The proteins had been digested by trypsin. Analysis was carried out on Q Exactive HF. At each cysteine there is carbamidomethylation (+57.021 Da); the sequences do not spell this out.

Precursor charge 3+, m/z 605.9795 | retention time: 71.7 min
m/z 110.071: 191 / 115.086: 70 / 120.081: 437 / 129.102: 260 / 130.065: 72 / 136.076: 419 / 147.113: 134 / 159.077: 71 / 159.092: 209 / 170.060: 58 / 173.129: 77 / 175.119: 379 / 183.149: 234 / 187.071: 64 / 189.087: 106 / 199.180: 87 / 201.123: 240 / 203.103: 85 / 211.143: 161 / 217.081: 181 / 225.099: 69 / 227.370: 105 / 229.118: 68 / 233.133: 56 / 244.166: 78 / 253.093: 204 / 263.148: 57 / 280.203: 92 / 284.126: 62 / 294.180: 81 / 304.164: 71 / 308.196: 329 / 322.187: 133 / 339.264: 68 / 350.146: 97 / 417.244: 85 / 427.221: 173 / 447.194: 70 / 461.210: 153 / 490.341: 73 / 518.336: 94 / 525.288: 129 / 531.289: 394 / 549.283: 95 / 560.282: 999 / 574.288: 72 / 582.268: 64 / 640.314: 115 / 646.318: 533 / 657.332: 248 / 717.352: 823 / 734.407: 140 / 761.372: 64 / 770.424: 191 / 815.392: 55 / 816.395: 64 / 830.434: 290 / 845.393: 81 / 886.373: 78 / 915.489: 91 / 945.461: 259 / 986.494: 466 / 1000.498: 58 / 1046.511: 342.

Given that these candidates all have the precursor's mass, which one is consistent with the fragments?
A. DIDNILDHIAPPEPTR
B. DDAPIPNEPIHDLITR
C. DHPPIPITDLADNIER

C, which is DHPPIPITDLADNIER.

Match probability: 99%
Peak identities: 110.07 imm H, 159.08 internal AD-CO, 175.12 y1, 183.15 internal PI-CO, 187.07 internal AD, 189.09 internal TD-CO, 201.12 internal DL-CO, 211.14 internal PI, 217.08 internal TD, 225.10 a2, 229.12 internal DL, 253.09 b2, 304.16 y2, 308.20 internal PPI, 350.15 b3, 417.24 y3, 427.22 internal PITD, 447.19 b4, 518.34 internal PPIPI, 531.29 y4, 560.28 b5, 646.32 y5, 657.33 b6, 717.35 y6, 770.42 b7, 830.43 y7, 945.46 y8, 986.49 b9, 1046.51 y9